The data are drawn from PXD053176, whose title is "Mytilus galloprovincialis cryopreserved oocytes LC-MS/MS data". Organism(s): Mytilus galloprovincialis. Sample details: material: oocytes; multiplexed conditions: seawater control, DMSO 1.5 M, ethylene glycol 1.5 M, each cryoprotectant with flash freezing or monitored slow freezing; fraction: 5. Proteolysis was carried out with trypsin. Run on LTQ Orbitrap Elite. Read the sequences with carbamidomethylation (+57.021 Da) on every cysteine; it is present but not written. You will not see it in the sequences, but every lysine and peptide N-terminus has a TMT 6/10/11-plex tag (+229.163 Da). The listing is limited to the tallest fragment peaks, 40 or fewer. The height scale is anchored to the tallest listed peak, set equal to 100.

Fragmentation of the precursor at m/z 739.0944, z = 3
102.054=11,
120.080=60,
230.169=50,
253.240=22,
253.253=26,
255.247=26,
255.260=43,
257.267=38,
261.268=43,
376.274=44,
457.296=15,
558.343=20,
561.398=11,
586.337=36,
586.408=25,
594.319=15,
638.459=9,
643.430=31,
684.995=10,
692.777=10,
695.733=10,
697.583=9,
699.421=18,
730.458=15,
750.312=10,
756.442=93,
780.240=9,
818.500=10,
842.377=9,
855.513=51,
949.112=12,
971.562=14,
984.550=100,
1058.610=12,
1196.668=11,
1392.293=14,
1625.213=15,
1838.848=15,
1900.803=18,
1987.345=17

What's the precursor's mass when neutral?
Neutral mass: 2214.261 Da; formula: (m/z − 1.00728) × 3.

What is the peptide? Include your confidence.
LNEIGVEFIGPSSGPIK
Assignment confidence: 99%
Other possibilities: none

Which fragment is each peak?
immonium E	102.05
immonium F	120.08
intact tag	230.17
y_1	376.27
b_2	457.30
a_3	558.34
b_3	586.34
y_3	586.41
y_4	643.43
b_4	699.42
y_5	730.46
b_5	756.44
b_6	855.51
y_8	971.56
b_7	984.55

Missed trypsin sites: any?
The peptide contains none.

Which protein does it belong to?
Propionyl-CoA carboxylase alpha chain, mitochondrial (MGAL_10B025747, A0A8B6EHM7), residues 367 to 383.

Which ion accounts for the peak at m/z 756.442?
The peak at m/z 756.442 is the ion b_5, which here means the first 5 residues (LNEIG), charge 1+.

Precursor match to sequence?
Using the theoretical m/z of 739.0961, one obtains an error of -2.3 ppm.